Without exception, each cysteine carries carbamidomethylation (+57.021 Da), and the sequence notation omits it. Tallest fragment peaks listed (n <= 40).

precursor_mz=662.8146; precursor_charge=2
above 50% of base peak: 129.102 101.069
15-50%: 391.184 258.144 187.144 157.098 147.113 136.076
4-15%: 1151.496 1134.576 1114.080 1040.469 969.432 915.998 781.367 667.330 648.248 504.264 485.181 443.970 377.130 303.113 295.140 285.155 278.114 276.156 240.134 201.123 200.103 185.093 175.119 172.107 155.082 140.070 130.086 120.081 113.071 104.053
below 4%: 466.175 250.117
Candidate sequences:
* GVQAGMNYLDEK [0.99]
Modifications: none; Calculated mass: 1323.6129 Da; Matched intensity: 66%; Cleavages seen: 9 of 11; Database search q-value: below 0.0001; From protein: Elongation factor 4 (lepA, A0A0B7GSE2); Neutral mass: 1323.615 Da; Order not shown by the fragments: G1-V2, G5-M6
Peaks accounted for: 147.113 (y(1)), 276.156 (y(2)), 391.184 (y(3)), 504.264 (y(4)), 667.330 (y(5)), 781.367 (y(6)), 969.432 (y(8)), 1040.469 (y(9)), 157.098 (b(2)), 285.155 (b(3)), 130.086 (y(1)-NH3), 258.144 (y(2)-H2O), 1151.496 (y(10)-NH3), 129.102 (a(2)), 172.107 (int(QA-CO)), 200.103 (int(QA)), 250.117 (int(NY-CO)), 278.114 (int(NY)), 303.113 (int(GMN)), 466.175 (int(GMNY)), 104.053 (imm. M), 136.076 (imm. Y)

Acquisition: Recorded for this sample: material: cell pellet. The proteins were cleaved with trypsin. Instrument = Q Exactive.